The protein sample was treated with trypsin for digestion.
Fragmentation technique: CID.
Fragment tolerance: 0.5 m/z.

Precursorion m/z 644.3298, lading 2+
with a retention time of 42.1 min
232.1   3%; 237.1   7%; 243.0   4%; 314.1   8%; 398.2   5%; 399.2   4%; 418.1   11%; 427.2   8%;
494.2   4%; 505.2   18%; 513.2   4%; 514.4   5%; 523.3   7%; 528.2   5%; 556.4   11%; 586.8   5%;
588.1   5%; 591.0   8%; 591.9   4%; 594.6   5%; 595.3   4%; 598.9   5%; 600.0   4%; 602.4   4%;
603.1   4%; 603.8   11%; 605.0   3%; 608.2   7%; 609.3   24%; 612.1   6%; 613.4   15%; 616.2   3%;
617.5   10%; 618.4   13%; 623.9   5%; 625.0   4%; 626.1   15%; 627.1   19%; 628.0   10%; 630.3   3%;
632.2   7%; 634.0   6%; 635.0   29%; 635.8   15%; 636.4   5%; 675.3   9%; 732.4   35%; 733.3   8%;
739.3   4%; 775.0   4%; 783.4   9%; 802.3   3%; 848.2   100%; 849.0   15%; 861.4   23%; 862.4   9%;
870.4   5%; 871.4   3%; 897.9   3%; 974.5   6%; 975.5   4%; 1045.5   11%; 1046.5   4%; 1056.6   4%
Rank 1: LEALEGGLSGEGR
Chance of being right: 99%
Other contenders: none in contention
Modifications: none; Molecular formula: C53H90N16O21; Calculated monoisotopic mass: 1286.6466 Da; Error: -1.2 ppm; Explained intensity: 37%; Bond coverage: 9 of 12; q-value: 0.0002; Observed mass: 1286.645 Da
Matched peaks:
mz,ion
232.1,y(2)
243.0,b(2)
314.1,b(3)
418.1,y(4)
427.2,b(4)
505.2,y(5)
523.3,y(11)++
528.2,a(5)
556.4,b(5)
595.3,b(6)-H2O
613.4,b(6)
618.4,y(6)
675.3,y(7)
732.4,y(8)
733.3,y(8) isotope
783.4,b(8)
861.4,y(9)
862.4,y(9) isotope
870.4,b(9)
974.5,y(10)
975.5,y(10) isotope
1045.5,y(11)
1046.5,y(11) isotope
1056.6,b(11)